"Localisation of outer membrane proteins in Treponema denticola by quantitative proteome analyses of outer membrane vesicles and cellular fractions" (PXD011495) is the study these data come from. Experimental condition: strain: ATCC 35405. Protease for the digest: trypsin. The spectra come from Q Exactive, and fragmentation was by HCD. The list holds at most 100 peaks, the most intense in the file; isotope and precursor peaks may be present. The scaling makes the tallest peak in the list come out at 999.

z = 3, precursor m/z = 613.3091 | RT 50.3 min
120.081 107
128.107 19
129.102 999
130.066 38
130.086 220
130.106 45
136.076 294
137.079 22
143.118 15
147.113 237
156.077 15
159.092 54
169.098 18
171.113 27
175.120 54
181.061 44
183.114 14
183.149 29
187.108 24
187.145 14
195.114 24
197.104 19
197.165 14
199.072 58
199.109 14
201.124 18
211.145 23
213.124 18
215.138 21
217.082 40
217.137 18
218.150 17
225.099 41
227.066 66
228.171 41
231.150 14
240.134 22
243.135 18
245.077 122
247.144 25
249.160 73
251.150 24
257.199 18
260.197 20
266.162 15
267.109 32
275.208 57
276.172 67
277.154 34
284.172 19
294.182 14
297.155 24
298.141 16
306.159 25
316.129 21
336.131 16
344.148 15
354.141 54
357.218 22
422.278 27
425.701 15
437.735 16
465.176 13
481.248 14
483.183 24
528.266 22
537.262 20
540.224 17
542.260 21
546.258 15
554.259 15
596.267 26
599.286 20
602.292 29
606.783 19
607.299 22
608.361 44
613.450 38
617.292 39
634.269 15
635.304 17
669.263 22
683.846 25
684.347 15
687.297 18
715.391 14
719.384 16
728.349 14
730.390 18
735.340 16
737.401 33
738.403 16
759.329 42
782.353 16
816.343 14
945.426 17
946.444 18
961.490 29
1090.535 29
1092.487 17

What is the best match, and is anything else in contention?
EDVKYLESHEWFKK (prob. 99%)

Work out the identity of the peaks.
| m/z | ion |
|---|---|
| 120.081 | immonium F |
| 129.102 | y(1)-H2O |
| 130.086 | y(1)-NH3 |
| 130.106 | y(1)-H2O 13C |
| 136.076 | immonium Y |
| 137.079 | immonium Y 13C |
| 147.113 | y(1) |
| 159.092 | immonium W |
| 217.082 | a(2) |
| 227.066 | b(2)-H2O |
| 245.077 | b(2) |
| 257.199 | y(2)-H2O |
| 275.208 | y(2) |
| 336.131 | int(ESH-H2O) |
| 344.148 | b(3) |
| 354.141 | int(ESH) |
| 422.278 | y(3) |
| 437.735 | y(6)(2+) |
| 481.248 | y(7)(2+) |
| 483.183 | int(ESHE) |
| 537.262 | y(8)-NH3(2+) |
| 540.224 | int(SHEW) |
| 542.260 | b(9)-H2O(2+) |
| 606.783 | b(10)-H2O(2+) |
| 607.299 | prec-H2O(3+) |
| 608.361 | y(4) |
| 617.292 | b(5)-H2O |
| 635.304 | b(5) |
| 683.846 | y(10)(2+) |
| 684.347 | y(10)(2+) 13C |
| 719.384 | y(5)-H2O |
| 737.401 | y(5) |
| 738.403 | y(5) 13C |
| 782.353 | b(12)(2+) |
| 946.444 | b(8)-H2O |
| 961.490 | y(7) |
| 1090.535 | y(8) |

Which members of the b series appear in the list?
b2, b3, b5 and b12.

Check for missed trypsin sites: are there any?
Yes, 2; the enzyme did not cut after K4 and K13.

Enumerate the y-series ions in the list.
y1, y2, y3, y4, y5, y6, y7, y8 and y10.

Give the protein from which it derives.
Glycine cleavage system H protein (gcvH, Q73M83), residues 5 to 18.